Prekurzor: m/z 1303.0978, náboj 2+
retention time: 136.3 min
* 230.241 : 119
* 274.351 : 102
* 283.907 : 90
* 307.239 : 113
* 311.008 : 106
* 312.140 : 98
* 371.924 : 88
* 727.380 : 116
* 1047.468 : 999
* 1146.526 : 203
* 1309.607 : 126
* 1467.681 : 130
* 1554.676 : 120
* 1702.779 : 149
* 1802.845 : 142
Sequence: ALIGEMGMTFSSAYVPSALC[Carbamidomethyl]C[Carbamidomethyl]PSR, highly likely
Explained intensity: 64%; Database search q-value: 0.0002; Protein: N-acetylglucosamine-6-sulfatase (GNS, P15586); Measured neutral mass: 2604.181 Da
Labelled peaks:
m/z 1047.468: y9
m/z 1146.526: y10
m/z 1309.607: y11
m/z 1467.681: y13
m/z 1554.676: y14
m/z 1802.845: y16

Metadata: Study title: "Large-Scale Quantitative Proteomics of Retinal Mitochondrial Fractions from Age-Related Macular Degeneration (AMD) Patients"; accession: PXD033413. Source species: Homo sapiens. Sample details: material: retinal pigment epithelium, organelle-enriched fraction; clinical group: early AMD (Minnesota Grading System stage 2). The digest was prepared with trypsin. Measured on Orbitrap Fusion Lumos.